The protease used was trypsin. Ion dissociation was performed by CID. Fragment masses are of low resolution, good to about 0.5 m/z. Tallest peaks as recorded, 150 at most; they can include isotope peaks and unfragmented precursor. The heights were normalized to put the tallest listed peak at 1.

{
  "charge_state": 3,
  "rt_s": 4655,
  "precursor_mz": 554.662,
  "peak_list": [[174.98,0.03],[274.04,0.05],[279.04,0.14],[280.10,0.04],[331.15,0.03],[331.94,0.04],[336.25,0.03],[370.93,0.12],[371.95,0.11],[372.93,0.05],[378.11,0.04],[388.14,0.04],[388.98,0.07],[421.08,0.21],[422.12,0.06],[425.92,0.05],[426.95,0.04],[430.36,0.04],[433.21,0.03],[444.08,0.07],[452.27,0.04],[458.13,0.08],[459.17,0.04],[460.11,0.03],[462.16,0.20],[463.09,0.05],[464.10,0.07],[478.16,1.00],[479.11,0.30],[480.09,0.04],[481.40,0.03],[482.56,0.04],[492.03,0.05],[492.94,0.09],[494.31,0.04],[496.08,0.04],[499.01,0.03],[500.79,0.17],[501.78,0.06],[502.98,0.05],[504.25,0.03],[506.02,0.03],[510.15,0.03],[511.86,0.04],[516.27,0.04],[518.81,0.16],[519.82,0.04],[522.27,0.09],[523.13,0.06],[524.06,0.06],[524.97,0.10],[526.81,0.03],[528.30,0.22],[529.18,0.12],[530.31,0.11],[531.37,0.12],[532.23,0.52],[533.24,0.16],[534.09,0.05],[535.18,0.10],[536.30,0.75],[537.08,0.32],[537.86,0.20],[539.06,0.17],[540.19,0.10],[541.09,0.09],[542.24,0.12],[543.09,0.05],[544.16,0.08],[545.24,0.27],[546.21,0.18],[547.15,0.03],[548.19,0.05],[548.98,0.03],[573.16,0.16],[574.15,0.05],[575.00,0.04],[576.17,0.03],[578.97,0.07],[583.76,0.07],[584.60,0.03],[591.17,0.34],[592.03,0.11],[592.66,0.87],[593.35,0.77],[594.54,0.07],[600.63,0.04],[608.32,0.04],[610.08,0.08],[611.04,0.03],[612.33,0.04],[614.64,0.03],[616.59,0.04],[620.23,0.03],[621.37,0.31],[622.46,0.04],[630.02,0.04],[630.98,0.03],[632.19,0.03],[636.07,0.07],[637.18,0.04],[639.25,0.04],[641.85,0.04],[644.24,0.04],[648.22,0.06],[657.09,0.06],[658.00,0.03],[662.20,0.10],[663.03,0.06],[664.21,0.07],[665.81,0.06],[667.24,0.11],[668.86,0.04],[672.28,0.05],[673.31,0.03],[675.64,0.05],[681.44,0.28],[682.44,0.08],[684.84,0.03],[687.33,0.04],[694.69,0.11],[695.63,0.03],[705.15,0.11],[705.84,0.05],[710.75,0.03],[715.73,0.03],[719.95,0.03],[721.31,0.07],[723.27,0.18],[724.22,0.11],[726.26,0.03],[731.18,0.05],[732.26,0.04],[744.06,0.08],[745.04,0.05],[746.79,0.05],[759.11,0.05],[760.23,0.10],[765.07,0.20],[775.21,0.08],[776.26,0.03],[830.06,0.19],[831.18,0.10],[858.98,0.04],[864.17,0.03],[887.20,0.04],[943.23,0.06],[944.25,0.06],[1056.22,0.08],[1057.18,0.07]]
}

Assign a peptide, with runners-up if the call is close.
KYGLSPIQLALGFVR (near certain, 99%)

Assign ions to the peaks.
421.08 y3
478.16 y4
591.17 y5
662.20 y6
462.16 b4
500.79 b9++
536.30 b10++
592.66 b11++
621.37 b12++
694.69 b13++
573.16 y5-H2O
532.23 b5-NH3
422.12 y3 isotope
463.09 b4 isotope
479.11 y4 isotope
533.24 b5-NH3 isotope
574.15 y5-H2O isotope
592.03 y5 isotope